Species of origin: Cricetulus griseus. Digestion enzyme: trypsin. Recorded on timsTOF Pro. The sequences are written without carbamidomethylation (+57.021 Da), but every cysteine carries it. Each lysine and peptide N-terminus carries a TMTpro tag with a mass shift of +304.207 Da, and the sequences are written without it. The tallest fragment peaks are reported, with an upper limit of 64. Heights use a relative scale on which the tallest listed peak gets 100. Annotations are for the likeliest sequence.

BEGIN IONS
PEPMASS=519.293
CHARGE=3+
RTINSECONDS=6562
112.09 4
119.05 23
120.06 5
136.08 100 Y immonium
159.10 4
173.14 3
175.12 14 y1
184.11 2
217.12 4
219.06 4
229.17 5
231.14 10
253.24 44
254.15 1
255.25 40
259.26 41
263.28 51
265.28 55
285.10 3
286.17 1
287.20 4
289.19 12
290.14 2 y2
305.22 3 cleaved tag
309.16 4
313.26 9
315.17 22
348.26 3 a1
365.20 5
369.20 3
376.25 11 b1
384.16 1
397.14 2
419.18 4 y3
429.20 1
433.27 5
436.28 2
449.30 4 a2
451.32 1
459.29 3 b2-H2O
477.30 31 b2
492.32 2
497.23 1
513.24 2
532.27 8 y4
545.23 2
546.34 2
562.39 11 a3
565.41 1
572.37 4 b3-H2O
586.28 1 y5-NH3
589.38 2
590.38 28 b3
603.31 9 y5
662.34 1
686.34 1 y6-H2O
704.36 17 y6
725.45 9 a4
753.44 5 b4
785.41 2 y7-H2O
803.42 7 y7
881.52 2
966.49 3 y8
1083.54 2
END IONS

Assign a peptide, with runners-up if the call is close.
#1 ATLYVTAIEDR - secure, 99%